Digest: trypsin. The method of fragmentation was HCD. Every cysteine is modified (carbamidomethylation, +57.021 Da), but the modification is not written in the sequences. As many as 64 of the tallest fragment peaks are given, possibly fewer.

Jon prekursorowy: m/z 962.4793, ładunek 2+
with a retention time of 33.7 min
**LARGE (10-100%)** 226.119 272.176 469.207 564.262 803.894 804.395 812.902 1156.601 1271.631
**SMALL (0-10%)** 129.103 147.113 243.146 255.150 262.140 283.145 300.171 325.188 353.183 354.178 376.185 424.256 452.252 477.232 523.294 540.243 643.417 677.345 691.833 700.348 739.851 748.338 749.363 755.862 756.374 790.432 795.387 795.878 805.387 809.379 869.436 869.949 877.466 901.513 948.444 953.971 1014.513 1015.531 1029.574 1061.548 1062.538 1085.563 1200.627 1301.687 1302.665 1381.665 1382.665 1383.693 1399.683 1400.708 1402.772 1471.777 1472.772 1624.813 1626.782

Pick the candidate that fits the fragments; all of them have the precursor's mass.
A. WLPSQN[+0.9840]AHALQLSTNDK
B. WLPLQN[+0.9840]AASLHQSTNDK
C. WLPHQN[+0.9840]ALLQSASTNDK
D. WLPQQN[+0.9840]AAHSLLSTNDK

D = WLPQQN[+0.9840]AAHSLLSTNDK. Looking at matched b and y ions, we get 10 for A, 9 for B, 9 for C and 18 for D.

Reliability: very strong
Explained peaks: y15++ (812.90), a2 (272.18), y5 (564.26), y12 (1271.63), PQ internal (226.12), y15-NH3++ (804.40), y11 (1156.60), PQQN[+0.9840] internal (469.21), y15-H2O++ (803.89), y15 (1624.81), PQQ internal (354.18), precursor-NH3++ (953.97), y10 (1085.56), y16++ (869.44), y9 (1014.51), y6 (677.35), y8 (877.47), y13-NH3 (1382.67), y14-NH3++ (755.86), b2 (300.17), y13 (1399.68), y4 (477.23), y13-NH3++ (691.83), y1-H2O (129.10), y1 (147.11), y7 (790.43), y13-H2O (1381.67), y13++ (700.35), y2 (262.14), PQQN[+0.9840]A internal (540.24), y3 (376.19)